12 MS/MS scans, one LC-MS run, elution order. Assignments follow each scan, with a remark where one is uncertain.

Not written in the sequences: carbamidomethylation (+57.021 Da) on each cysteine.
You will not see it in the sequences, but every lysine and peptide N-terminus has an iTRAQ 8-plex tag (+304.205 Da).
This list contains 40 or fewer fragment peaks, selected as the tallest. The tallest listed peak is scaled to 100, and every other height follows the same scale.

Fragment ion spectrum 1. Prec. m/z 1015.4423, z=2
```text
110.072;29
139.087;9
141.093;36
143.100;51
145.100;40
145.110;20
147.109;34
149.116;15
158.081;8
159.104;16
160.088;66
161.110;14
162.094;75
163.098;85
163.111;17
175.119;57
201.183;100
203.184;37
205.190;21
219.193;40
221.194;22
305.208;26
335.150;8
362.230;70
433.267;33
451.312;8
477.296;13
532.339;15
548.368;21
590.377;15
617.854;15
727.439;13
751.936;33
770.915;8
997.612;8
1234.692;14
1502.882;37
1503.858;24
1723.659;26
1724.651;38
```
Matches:
* GPTCNEFTGQCHCR selected as M+2 [tentative, 60%]
Fragment ions:
b1	362.23
y1	175.12
imm. H	110.07
a3	532.34
y2	335.15

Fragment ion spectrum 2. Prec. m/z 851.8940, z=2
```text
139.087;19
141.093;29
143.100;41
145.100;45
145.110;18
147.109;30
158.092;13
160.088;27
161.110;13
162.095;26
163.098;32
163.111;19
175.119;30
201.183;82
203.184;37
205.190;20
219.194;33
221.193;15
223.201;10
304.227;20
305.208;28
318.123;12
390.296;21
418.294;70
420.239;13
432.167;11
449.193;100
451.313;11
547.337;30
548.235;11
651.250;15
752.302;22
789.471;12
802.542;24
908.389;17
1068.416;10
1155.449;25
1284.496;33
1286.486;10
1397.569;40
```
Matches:
* LESCGVTSDNCR selected as M+1 [confident, 99%]
From protein: Ribonuclease inhibitor (RNH1, P13489); Residues the ladder does not order: G5-V6, S8-D9, N10-C11
Fragment ions:
y3	449.19
b1	418.29
y11	1284.50
y1	175.12
b2	547.34
y10	1155.45
y6	752.30
a1	390.30
y8	908.39
y5	651.25
y1-NH3	158.09
y2-NH3	318.12
y3-NH3	432.17
y9	1068.42

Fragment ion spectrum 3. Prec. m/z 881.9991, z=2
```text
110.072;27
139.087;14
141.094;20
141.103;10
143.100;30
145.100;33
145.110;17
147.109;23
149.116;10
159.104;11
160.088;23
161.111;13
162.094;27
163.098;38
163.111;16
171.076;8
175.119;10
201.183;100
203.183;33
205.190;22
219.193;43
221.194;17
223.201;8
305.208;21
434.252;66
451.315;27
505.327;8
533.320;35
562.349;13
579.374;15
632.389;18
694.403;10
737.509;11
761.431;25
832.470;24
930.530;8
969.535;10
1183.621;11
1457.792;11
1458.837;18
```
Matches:
* EVVEAHVDQK selected as M+1 [confident, 99%]
From protein: Glutamine amidotransferase-like class 1 domain-containing protein 3, mitochondrial (GATD3, P0DPI2); Residues the ladder does not order: none
Fragment ions:
b1	434.25
b2	533.32
imm. H	110.07
y1	451.32
b4	761.43
b5	832.47
intact tag	305.21
b3	632.39
y2	579.37
y2-NH3	562.35
b8	1183.62
b6	969.54
y3	694.40
a2	505.33
y5	930.53

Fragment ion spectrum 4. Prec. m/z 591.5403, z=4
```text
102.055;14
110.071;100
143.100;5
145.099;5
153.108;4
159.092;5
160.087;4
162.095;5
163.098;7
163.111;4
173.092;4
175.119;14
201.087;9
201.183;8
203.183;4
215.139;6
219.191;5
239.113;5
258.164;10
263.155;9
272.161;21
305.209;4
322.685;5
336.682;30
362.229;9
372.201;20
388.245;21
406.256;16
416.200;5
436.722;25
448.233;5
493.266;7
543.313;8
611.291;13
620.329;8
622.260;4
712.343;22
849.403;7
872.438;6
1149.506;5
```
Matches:
* THEAEIVEGENHTYCIR selected as M+1 [confident, 99%]
From protein: Filamin-A (FLNA, P21333); Residues the ladder does not order: V7-E8, G9-N11, C15-I16
Fragment ions:
imm. H	110.07
b3^2+	336.68
b5^2+	436.72
y5	712.34
b2^2+	272.16
b4^2+	372.20
b1	406.26
imm. E	102.06
y1	175.12
y4	611.29
internal EA	201.09
b2-H2O^2+	263.16
b2	543.31
b6^2+	493.27
y6	849.40
b5	872.44
y3	448.23
y6-H2O^2+	416.20
y9	1149.51
internal HT	239.11
intact tag	305.21
internal EA-CO	173.09

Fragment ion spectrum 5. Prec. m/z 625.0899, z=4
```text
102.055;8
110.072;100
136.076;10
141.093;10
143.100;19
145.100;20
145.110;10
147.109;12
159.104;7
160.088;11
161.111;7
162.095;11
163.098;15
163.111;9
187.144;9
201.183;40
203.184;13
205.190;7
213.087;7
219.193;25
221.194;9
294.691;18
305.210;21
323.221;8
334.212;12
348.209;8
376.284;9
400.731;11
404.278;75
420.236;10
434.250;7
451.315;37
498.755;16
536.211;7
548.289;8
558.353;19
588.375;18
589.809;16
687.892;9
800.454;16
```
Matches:
* VPGHEDGVTISGLEPDHK selected as M+2 [fairly confident, 90%]
From protein: Tenascin-X (TNXB, P22105); Residues the ladder does not order: P2-G3, E5-G7, T9-E14, P15-D16
Fragment ions:
imm. H	110.07
b1	404.28
y1	451.32
intact tag	305.21
b3	558.35
y2	588.38
y2^2+	294.69
b7^2+	498.76
b9-H2O^2+	589.81
y4	800.45
y4^2+	400.73
a1	376.28
b4^2+	348.21
imm. E	102.06
b8^2+	548.29
internal PGHED	536.21
internal PD	213.09

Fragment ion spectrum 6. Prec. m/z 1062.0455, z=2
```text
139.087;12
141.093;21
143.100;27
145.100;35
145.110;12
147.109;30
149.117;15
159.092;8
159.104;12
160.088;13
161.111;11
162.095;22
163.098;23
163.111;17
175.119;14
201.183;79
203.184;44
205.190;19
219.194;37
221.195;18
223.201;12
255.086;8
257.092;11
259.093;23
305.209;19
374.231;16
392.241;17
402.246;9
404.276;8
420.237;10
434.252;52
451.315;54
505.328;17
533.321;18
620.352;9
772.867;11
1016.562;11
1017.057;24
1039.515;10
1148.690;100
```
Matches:
* EVSFQSTGESEWK selected as M+1 [tentative, 40%]
Fragment ions:
y1	451.32
b1	434.25
b2	533.32
a2	505.33
b3	620.35
imm. W	159.09

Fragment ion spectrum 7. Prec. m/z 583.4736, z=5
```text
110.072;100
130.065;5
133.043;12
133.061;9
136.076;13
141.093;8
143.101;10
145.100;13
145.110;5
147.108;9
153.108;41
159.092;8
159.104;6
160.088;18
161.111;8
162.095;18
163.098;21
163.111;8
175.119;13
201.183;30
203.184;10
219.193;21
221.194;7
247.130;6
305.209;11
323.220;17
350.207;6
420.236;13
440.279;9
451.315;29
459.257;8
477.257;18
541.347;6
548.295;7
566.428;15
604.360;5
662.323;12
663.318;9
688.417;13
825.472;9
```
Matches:
* N(deam)GADCPCHQLDNLSHHFLIM(ox)GR [doubtful, 30%]
* N(deam)GADCP(ox)CHQLDNLSHHFLIMGR [doubtful, 10%]
Too few site-determining ions to place the modification firmly.
Fragment ions, assuming the first:
imm. H	110.07
b2	477.26
y1	175.12
b1	420.24
y11-NH3^2+	662.32
imm. C(cam)	133.04
intact tag	305.21
y7-CH4SO	825.47
b4	663.32
b3	548.30

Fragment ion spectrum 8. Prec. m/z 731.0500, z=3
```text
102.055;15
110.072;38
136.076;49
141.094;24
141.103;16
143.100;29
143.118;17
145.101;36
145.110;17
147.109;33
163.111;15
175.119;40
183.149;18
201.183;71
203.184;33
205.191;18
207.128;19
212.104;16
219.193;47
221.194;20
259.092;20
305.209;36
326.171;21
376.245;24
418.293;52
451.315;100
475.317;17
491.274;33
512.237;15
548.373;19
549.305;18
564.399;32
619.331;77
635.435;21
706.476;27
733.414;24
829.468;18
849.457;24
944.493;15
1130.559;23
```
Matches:
* LGGSNFEGCISNVFVQR selected as M+3 [leaning, 75%]
Fragment ions:
b1	418.29
y1	175.12
b5	733.41
y7	849.46
b2	475.32
imm. E	102.06

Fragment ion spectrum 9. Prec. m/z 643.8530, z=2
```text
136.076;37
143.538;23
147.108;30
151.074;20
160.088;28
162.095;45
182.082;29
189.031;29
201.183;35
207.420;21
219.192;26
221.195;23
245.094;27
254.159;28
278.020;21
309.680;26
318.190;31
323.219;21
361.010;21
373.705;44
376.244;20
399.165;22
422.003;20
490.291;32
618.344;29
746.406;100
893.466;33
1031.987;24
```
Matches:
* ANQQFLVY [confident, 99%]
From protein: Fibrinogen gamma chain (FGG, P02679); Residues the ladder does not order: L6-V7
Fragment ions:
b4	746.41
imm. Y	136.08
b5	893.47
b2	490.29
b3	618.34
y1	182.08
b1	376.24

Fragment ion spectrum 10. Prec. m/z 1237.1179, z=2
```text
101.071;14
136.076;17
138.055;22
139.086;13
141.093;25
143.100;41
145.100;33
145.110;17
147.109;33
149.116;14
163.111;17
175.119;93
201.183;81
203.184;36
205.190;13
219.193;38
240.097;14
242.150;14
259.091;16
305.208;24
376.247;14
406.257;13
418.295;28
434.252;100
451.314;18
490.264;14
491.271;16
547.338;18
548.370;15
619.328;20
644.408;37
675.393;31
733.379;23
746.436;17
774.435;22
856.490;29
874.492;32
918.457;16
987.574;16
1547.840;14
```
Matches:
* EGQNANMENLYTALQSIDR selected as M+2 [leaning, 80%]
Fragment ions:
b1	434.25
y1	175.12
b4	733.38
b3	619.33
imm. Y	136.08
b6	918.46
b2	491.27
y4	490.26
imm. Q	101.07
a1	406.26

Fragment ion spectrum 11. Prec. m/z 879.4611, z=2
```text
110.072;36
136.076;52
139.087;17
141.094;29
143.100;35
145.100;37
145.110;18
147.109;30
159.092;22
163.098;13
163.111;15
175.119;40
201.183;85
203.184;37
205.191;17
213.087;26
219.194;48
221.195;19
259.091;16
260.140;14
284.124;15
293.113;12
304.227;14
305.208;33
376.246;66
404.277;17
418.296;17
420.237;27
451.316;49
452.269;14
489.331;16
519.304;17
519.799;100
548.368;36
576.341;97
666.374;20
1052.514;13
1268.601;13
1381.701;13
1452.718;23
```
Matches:
* ALSEFAALMNTER selected as M+1 [tentative, 55%]
Fragment ions:
b1	376.25
y1	175.12
a3	548.37
b2	489.33
y9	1052.51
y11	1268.60
y12	1381.70

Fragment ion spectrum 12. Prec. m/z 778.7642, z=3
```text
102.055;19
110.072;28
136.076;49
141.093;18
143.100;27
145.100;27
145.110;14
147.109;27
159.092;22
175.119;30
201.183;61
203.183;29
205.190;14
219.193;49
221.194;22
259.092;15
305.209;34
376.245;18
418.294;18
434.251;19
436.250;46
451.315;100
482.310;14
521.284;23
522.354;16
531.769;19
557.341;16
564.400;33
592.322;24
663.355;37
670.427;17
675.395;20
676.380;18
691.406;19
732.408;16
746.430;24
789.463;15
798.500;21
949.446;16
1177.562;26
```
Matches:
* SEAAN(deam)GNLDFVLSFLK [leaning, 70%]
* SEAANGN(deam)LDFVLSFLK [doubtful, 25%]
Too few site-determining ions to place the modification firmly.
From protein: Leucine-rich PPR motif-containing protein, mitochondrial (LRPPRC, P42704)
Fragment ions, assuming the first:
y1	451.32
b4	663.36
intact tag	305.21
y2	564.40
b9	1177.56
b3	592.32
b2	521.28
y4	798.50
imm. E	102.06
b7	949.45

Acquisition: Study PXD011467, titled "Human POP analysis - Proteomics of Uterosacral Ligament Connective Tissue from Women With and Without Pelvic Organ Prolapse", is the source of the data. The sample was prepared from Homo sapiens. Recorded for this sample: material: uterosacral ligament connective tissue. Protease for the digest: trypsin. Recorded on Q Exactive.